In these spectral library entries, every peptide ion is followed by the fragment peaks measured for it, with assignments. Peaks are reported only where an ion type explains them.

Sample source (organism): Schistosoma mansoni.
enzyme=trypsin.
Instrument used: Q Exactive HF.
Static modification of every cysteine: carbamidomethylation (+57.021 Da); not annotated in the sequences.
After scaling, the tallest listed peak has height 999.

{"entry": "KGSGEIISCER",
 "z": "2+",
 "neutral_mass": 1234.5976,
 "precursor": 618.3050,
 "x": [86.10, 101.11, 157.11, 169.10, 175.12, 186.12, 256.13, 273.16, 274.10, 287.14, 459.22, 464.19, 544.31, 551.22, 572.31, 609.30, 647.28, 664.31, 685.39, 777.39, 906.43, 963.46, 1032.48, 1050.48, 1107.51],
 "abundance": [30, 27, 12, 17, 101, 26, 15, 16, 12, 14, 48, 29, 18, 215, 67, 25, 21, 220, 37, 308, 107, 168, 41, 352, 999],
 "annotation": ["imm L/I", "a1", "y1-H2O", "b2-NH3", "y1", "b2", "b3-NH3", "b3", "int(SGE)", "y2-NH3", "b5", "y3", "a6", "y4", "b6", "p-H2O^2+", "y5-NH3", "y5", "b7", "y6", "y7", "y8", "y9-H2O", "y9", "y10"]}
How sure: 0.99